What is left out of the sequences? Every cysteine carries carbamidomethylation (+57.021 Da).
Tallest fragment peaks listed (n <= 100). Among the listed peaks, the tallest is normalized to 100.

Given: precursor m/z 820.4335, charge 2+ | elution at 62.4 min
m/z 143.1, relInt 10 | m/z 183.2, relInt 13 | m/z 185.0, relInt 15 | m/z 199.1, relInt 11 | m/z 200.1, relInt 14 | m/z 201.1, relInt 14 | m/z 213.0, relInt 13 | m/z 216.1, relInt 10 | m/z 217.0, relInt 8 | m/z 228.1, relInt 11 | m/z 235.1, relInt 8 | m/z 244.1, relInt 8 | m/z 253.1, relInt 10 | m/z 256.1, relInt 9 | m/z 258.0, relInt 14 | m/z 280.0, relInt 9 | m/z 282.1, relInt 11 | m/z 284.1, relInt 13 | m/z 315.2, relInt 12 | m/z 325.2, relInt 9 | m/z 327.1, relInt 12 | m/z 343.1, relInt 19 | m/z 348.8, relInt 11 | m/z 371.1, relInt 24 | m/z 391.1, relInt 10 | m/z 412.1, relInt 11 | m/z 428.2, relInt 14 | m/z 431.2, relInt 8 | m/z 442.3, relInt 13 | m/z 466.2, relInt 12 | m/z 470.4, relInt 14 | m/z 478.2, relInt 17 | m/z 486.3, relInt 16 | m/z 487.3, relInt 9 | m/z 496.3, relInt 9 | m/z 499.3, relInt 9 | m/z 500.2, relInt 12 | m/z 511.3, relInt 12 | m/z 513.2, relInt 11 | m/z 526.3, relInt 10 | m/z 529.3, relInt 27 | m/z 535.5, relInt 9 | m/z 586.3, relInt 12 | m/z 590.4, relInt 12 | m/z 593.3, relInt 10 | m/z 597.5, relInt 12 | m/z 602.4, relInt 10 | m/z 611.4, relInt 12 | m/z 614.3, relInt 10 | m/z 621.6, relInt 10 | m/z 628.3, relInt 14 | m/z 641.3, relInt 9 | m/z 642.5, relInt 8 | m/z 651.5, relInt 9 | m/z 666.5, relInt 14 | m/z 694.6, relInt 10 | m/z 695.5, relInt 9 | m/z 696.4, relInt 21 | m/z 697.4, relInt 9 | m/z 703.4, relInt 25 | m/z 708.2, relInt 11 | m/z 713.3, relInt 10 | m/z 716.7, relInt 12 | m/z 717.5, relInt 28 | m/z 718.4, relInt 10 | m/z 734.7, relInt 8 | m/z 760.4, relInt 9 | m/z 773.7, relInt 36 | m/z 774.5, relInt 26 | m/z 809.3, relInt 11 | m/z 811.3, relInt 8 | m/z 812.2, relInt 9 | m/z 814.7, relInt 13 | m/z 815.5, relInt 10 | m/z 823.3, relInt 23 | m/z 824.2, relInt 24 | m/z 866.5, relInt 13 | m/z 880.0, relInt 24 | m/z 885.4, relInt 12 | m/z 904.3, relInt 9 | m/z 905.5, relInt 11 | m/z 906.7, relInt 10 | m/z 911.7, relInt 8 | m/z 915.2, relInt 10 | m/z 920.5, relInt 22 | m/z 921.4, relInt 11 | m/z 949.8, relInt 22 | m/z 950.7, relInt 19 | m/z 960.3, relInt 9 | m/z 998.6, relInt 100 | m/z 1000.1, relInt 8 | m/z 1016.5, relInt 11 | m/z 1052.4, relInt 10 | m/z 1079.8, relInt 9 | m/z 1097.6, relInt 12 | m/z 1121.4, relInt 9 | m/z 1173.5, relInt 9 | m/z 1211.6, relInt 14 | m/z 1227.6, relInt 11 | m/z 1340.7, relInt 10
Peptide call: LSVENVPCIVTLCK[+8.0142]
ID confidence: confident
Runners-up: n/a
Modified residues: a heavy SILAC label on K14
Precursor mass error: -2.4 ppm
Bonds covered: 8 of 13
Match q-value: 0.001
Protein's organism: Homo sapiens
Measured neutral mass: 1638.852 Da
Explained peaks:
- y2 +CK[+8.0142], 315.2
- y3 +L, 428.2
- y4 +T, 529.3
- y5 +V, 628.3
- y8 +PCI, 998.6
- y9 +V, 1097.6
- y10 +N, 1211.6
- y11 +E, 1340.7
- y5-NH3, 611.4
- b2-H2O, 183.2
- b3-H2O, 282.1
- b5-NH3, 526.3
- a6, 614.3
- precursor-H2O++, 811.3

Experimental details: Taxon: Homo sapiens. Sample conditions: strain: HEK293 Flp-In T-REx; material: whole cell lysate; medium: SILAC DMEM high glucose with 10% dialyzed FBS; time: 72 h after siRNA transfection; silac mix: TRABD siRNA versus non-targeting siRNA. Peptides were produced with trypsin as the protease. For these measurements the instrument was Orbitrap Ascend and fragmentation was done by HCD. The fragment scans are low resolution (about ±0.5 m/z).